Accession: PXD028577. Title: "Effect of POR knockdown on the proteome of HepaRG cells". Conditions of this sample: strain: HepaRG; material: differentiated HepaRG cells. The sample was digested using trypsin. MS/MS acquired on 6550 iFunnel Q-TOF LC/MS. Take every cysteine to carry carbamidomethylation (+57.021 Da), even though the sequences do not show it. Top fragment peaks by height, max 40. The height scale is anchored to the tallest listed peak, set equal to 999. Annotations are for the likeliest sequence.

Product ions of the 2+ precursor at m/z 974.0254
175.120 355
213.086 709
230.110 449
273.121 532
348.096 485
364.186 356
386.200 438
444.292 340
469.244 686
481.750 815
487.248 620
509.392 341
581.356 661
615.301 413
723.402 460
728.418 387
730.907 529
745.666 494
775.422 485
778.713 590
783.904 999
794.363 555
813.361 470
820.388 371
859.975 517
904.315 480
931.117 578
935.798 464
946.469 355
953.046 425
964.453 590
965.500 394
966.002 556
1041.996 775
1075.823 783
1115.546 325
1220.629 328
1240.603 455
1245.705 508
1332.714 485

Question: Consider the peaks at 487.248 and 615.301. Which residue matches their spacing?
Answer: For a gap of 128.053, the match is glutamine (Q), with residue mass 128.059.

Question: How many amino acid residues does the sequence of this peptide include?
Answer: It contains 17 residues.

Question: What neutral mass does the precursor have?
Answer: Take the m/z, subtract 1.00728, multiply what remains by 2, and you get 1946.036 Da.

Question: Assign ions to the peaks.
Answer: [(175.12, "y1 +R"), (444.29, "y4 +GLV"), (581.36, "y5 +H"), (728.42, "y6 +F"), (1245.71, "y10"), (730.91, "y12^2 +QS"), (230.11, "b2 +TQ"), (487.25, "b5 +SGL"), (615.30, "b6 +Q"), (213.09, "b2-NH3"), (469.24, "b5-H2O"), (965.50, "parent-NH3^2"), (364.19, "internal-SYL"), (386.20, "internal-QSGL"), (966.00, "parent-NH3^2+i")]

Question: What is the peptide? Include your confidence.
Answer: TQSGLQSYLLQFHGLVR (confident, 99%)

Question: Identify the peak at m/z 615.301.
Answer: You are looking at b6 at m/z 615.301, which corresponds to the first 6 residues (TQSGLQ), charge 1+.

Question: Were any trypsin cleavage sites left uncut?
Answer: No.

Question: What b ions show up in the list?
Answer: b2, b5 and b6.

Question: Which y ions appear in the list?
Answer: y1, y4, y5, y6, y10 and y12.